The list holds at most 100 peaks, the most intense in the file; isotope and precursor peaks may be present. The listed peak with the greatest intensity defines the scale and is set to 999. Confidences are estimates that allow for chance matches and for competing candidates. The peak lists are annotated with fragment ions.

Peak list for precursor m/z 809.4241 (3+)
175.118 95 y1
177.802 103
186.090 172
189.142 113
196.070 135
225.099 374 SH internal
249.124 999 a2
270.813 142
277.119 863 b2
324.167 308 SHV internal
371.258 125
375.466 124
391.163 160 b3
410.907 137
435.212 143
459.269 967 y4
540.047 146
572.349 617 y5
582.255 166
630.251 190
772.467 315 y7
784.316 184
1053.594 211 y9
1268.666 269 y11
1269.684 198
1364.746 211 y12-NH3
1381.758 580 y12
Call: FENAFLSHVISQH[Oxidation]QSLLGNIR
Reliability: 40%
Other contenders: something unlisted - 60%

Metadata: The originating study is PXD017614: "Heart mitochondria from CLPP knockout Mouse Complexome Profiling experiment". The biological source of the sample is Mus musculus. Recorded for this sample: material: heart mitochondria; extract: digitonin, BN-PAGE gel slices. The digest was prepared with trypsin. Acquisition instrument: Q Exactive. Multiply charged fragments may be listed at their singly charged m/z, since the data were charge-deconvoluted.